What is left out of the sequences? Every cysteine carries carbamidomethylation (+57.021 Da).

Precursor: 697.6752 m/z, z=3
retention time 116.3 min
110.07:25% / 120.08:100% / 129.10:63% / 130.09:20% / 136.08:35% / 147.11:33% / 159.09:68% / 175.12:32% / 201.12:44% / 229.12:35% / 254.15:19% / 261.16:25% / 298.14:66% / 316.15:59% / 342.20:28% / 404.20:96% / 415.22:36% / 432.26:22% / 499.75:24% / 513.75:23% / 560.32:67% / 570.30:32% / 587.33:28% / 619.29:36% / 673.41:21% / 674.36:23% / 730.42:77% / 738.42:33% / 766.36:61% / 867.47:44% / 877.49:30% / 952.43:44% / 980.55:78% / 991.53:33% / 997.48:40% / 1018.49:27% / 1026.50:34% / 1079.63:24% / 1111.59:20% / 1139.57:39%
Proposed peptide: PPNRPETSFLWFTNPCK
Conf.: 0.90
Mods: only the fixed ones | Chemical formula: C96H139N25O26S | Calculated mass: 2090.0044 Da | Precursor mass error: -0.3 ppm | Share of listed intensity explained: 43% | Bonds covered: 7 of 16 | Source protein: Myoferlin (Myof, Q69ZN7) | Protein positions: 1985-2001 | Precursor neutral mass: 2090.004 Da | Cleavage: one end was not made by the enzyme
Annotation:
120.08 → imm F
404.20 → y3+
159.09 → imm W
129.10 → y1-H2O+
766.36 → y6+
952.43 → y7+
997.48 → y16++
1139.57 → b10+
619.29 → y5+
1026.50 → b9+
147.11 → y1+
570.30 → b10++
513.75 → b9++
130.09 → y1-NH3+
1111.59 → a10+

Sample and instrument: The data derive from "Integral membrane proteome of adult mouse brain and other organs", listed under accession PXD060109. The origin of the sample is Mus musculus. Sample conditions: genotype: wild type; material: bladder; extract: integral membrane fraction (carbonate-extracted); time: adult. Protease: trypsin.